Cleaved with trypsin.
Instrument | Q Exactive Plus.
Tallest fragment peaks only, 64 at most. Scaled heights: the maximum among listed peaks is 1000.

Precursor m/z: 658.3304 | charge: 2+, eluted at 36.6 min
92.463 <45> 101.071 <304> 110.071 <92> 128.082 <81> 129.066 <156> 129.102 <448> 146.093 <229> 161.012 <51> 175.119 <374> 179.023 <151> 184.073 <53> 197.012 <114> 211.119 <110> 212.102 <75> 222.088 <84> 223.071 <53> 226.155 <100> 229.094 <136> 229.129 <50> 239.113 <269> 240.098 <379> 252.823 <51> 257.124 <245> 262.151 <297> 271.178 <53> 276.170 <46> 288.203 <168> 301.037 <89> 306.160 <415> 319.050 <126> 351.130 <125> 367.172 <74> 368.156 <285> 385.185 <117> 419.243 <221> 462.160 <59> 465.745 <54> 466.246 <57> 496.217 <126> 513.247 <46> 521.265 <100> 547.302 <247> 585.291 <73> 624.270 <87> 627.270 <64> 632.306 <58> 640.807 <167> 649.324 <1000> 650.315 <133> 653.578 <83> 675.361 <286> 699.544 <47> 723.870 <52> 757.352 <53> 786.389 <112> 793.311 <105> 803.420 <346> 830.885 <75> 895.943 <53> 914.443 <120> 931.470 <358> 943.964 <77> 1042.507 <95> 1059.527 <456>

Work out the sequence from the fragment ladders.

The 2+ precursor at m/z 658.3304 corresponds to a neutral mass of 1314.646 Da.

y ladder as read from the C-terminus, with water plus a proton (19.018) as the base:
y1 175.119: +156.101 = R
y2 288.203: +113.084 = L/I
y3 419.243: +131.040 = M
y4 547.302: +128.059 = Q
y5 675.361: +128.059 = Q
y6 803.420: +128.059 = Q
y7 931.470: +128.050 = Q
y8 1059.527: +128.057 = Q
From the last y ion to the intact peptide (MH+): 256.13 = a mass that would fit Q + Q

Reading the b ions from the N-terminus, with a proton (1.007) as the start:
b2 257.124: +256.117 = a mass that would fit Q + Q
b3 385.185: +128.061 = Q
b4 513.247: +128.062 = Q

Reading, N- to C-terminus: <gap 256.117>QQQQQMLR (unresolved stretches are given as masses). Read L as L or I.

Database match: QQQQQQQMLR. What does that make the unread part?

QQ accounts for the 256.117 gap (calc. 256.117).
Peptide mass: 1314.646 Da (calculated).

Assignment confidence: firm
What each peak is: 101.071 a1, 175.119 y1, 229.129 a2, 239.113 b2-H2O, 240.098 b2-NH3, 257.124 b2, 271.178 y2-NH3, 288.203 y2, 367.172 b3-H2O, 368.156 b3-NH3, 385.185 b3, 419.243 y3, 466.246 y7++, 496.217 b4-NH3, 513.247 b4, 547.302 y4, 624.270 b5-NH3, 649.324 precursor-H2O++, 675.361 y5, 786.389 y6-NH3, 803.420 y6, 914.443 y7-NH3, 931.470 y7, 1042.507 y8-NH3, 1059.527 y8